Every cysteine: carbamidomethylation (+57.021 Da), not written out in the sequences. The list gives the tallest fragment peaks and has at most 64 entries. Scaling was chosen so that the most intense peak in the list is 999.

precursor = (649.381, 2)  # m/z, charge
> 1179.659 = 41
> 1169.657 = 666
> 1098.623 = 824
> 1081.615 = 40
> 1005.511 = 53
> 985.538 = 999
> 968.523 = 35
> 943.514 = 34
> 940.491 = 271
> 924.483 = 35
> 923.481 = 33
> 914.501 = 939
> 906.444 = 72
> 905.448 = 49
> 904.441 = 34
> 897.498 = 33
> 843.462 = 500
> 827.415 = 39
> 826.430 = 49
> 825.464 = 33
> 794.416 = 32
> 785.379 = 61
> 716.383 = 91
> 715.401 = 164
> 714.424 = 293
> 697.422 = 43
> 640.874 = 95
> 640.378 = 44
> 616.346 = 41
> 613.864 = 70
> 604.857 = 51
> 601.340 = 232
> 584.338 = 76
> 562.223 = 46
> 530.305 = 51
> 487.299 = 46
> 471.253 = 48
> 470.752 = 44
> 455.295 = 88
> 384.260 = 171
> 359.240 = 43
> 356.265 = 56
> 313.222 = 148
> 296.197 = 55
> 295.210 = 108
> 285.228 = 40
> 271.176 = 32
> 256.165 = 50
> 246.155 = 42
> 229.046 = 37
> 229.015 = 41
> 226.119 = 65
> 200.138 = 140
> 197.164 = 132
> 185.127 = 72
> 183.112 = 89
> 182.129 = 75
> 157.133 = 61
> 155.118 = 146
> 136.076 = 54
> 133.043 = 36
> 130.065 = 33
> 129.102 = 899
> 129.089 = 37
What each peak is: 246.155 -> y_2, 359.240 -> y_3, 487.299 -> y_4, 601.340 -> y_5, 714.424 -> y_6, 843.462 -> y_7, 914.501 -> y_8, 985.538 -> y_9, 1098.623 -> y_10, 1169.657 -> y_11, 200.138 -> b_2, 313.222 -> b_3, 384.260 -> b_4, 455.295 -> b_5, 584.338 -> b_6, 697.422 -> b_7, 604.857 -> b_11++, 182.129 -> b_2-H2O, 183.112 -> b_2-NH3, 295.210 -> b_3-H2O, 296.197 -> b_3-NH3, 285.228 -> a_3, 356.265 -> a_4, 640.378 -> prec-H2O++, 640.874 -> prec-NH3++, 157.133 -> int. AL-CO, 185.127 -> int. AL, 256.165 -> int. ALA
Peptide call: KALAAELNQLRA - 0.99
PTMs: none | Elemental formula: C56H100N18O17 | Monoisotopic mass: 1296.7514 Da | Explained intensity: 67% | Neutral mass: 1296.747 Da | Order not shown by the fragments: none
Further peaks fit a co-eluting peptide: KITCLCQVPQNAANRGL (3+, m/z 648.33): 530.305 -> y_5, 616.346 -> b_5, 904.441 -> b_7, 940.491 -> y_9

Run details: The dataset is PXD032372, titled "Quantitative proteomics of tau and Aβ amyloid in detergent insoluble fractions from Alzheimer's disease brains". The sample under study is from Homo sapiens. Sample conditions: material: frontal cortex; clinical group: Alzheimer's disease. Proteolysis was carried out with Lys-N. Spectra were recorded on Orbitrap Eclipse using HCD fragmentation.